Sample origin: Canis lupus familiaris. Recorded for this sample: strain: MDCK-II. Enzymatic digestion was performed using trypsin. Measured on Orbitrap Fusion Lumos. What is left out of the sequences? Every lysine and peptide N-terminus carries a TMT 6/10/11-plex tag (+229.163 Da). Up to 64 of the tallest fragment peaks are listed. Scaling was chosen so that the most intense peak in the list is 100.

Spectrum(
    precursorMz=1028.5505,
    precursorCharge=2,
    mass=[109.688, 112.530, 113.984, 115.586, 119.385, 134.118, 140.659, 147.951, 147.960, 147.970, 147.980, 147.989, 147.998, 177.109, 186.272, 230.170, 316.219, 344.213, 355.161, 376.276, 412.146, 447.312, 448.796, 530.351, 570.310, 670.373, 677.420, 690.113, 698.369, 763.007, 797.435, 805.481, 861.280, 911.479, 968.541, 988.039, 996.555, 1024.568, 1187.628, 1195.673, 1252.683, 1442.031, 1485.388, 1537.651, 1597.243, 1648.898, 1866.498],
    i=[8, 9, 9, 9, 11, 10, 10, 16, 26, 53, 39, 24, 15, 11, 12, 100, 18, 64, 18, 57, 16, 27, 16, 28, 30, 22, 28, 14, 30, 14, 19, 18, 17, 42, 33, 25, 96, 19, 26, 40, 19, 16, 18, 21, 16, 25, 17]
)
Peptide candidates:
1. NPEQVNLYQFM[Oxidation]AK	high, 99%
Elemental formula: C87[13C]8H148N20[15N]2O26S
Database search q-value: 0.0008
Species: Canis lupus
Peaks accounted for:
  230.17 tag ion
  316.22 a1+
  344.21 b1+
  355.16 PEQ internal
  376.28 y1+
  447.31 y2+
  530.35 y3-CH4SO+
  570.31 b3+
  670.37 a4+
  677.42 y4-CH4SO+
  698.37 b4+
  797.44 b5+
  805.48 y5-CH4SO+
  911.48 b6+
  968.54 y6-CH4SO+
  996.56 prec-CH4SO++
  1024.57 b7+
  1187.63 b8+
  1195.67 y8-CH4SO+
  1648.90 y12-CH4SO+